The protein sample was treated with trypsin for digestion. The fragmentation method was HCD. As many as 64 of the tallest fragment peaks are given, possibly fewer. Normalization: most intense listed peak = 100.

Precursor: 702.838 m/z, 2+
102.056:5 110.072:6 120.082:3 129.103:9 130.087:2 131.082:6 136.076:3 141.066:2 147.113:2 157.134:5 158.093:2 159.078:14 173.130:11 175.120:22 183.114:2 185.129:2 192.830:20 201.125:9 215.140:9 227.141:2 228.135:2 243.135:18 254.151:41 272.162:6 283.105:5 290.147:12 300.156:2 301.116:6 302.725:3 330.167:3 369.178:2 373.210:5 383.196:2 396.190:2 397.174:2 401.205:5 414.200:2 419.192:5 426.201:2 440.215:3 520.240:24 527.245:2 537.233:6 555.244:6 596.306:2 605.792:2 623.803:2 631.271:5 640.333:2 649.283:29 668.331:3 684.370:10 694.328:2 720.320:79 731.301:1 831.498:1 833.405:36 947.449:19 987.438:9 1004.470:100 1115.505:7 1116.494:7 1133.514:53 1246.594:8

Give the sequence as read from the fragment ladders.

Taking the precursor at m/z 702.838 with its charge of 2+, we get a neutral mass of 1403.661 Da.

From the C-terminus, the y series, with water plus one proton (19.018) as its origin:
y1 175.120: +156.102 = R
y2 290.147: +115.027 = a gap consistent with D
y3 419.192: +129.045 = E
y4 520.240: +101.048 = T
y5 649.283: +129.043 = E
y6 720.320: +71.037 = A
y7 833.405: +113.085 = L/I
y8 947.449: +114.044 = N
y9 1004.470: +57.021 = G
y10 1133.514: +129.044 = E
y11 1246.594: +113.080 = L/I
Interval from the last y ion to the full peptide (MH+): 158.07 = a mass that would fit A + S, or G + T

b-ion series, N-terminus onward, starting at 1.007 (a proton):
b2 159.078: +158.071 = a mass that would fit A + S, or G + T
b3 272.162: +113.084 = L/I
b4 401.205: +129.043 = E

Combined: [158.071]LEGNLAETE[115.027]R. These steps give only the mass of each gap. L = Leu or Ile.

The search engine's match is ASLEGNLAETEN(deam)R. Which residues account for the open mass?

AS accounts for the 158.071 gap (calc. 158.069).
N(deam) accounts for the 115.027 gap (calc. 115.027).
Its calculated mass is 1403.653 Da, and the precursor gives 1403.661.

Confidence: 99%
Fragment assignments: 175.120 y1, 290.147 y2, 419.192 y3, 520.240 y4, 649.283 y5, 720.320 y6, 833.405 y7, 947.449 y8, 1004.470 y9, 1133.514 y10, 1246.594 y11, 623.803 y11^2+, 159.078 b2, 272.162 b3, 401.205 b4, 158.093 y1-17, 631.271 y5-18, 987.438 y9-17, 1115.505 y10-18, 1116.494 y10-17, 141.066 b2-18, 254.151 b3-18, 383.196 b4-18, 440.215 b5-18, 555.244 b6-17, 668.331 b7-17, 131.082 a2, 373.210 a4, 694.328 precursor-17^2+, 157.134 internal LA-28, 173.130 internal SL-28, 183.114 internal SL-18, 185.129 internal LA, 201.125 internal SL, 215.140 internal LE-28, 228.135 internal NL, 243.135 internal LE, 283.105 internal EGN-18, 300.156 internal LEG, 301.116 internal EGN, 330.167 internal SLE, 414.200 internal LEGN, 102.056 immonium E